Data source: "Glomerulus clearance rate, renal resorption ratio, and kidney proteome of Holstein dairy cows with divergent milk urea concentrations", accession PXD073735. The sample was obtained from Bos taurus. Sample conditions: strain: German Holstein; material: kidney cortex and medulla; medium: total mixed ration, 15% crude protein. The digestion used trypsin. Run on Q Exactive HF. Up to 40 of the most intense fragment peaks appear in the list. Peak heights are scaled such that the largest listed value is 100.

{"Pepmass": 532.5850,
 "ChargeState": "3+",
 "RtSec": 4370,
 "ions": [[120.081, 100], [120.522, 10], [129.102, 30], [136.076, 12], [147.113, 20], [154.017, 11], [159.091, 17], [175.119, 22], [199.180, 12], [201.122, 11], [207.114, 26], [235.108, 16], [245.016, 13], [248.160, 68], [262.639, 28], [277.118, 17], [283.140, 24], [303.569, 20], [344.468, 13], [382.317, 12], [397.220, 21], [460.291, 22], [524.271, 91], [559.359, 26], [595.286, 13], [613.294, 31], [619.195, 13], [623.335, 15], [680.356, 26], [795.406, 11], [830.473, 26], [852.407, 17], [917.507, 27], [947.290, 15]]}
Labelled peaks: 120.08 = imm F, 129.10 = y_1-H2O, 147.11 = y_1, 159.09 = imm W, 201.12 = LS internal, 248.16 = y_2, 262.64 = y_4++, 277.12 = FE internal, 397.22 = b_3, 524.27 = y_4, 595.29 = b_5-H2O, 613.29 = b_5, 623.34 = y_5, 680.36 = y_6, 852.41 = y_8
Likeliest peptide: WPLSEMGDGVFETK
Chance of being right: 98%
PTMs: none; Molecular formula: C72H106N16O23S; Mass error: -0.4 ppm; Intensity explained: 60%; From protein: Glyoxalase domain-containing protein 4 (GLOD4, A0AAF6DM94); Precursor neutral mass: 1594.733 Da; Residues the ladder does not order: W1-L3, S4-E5, G7-D8, F11-E12